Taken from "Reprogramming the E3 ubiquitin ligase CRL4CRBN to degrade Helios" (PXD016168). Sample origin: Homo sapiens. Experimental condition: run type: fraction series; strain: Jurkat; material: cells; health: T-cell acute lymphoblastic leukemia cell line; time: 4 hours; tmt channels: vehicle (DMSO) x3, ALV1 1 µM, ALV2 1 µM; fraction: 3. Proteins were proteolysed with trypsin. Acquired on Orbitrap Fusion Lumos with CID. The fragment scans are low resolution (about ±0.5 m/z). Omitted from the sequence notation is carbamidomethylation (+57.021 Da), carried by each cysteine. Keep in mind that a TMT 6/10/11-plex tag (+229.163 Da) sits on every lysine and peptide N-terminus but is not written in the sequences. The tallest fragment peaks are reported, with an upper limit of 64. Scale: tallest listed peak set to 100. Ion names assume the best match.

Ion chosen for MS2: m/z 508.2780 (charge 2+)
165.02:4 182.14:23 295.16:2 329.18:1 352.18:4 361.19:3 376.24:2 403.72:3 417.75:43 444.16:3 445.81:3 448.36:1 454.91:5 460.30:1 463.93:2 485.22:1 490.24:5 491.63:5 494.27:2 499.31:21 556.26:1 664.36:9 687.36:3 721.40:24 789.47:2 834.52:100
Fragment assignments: 182.14 = y1 | 295.16 = y2 | 352.18 = y3 | 687.36 = y6 | 460.30 = b2 | 664.36 = b4 | 721.40 = b5 | 834.52 = b6 | 165.02 = y1-NH3 | 499.31 = y4 or b3-H2O
Ranked matches:
- VMGFGLY, almost certain, 99%
Modified residues: only the fixed ones
Mass error: +0.3 ppm
Backbone bonds with an ion: 5 of 6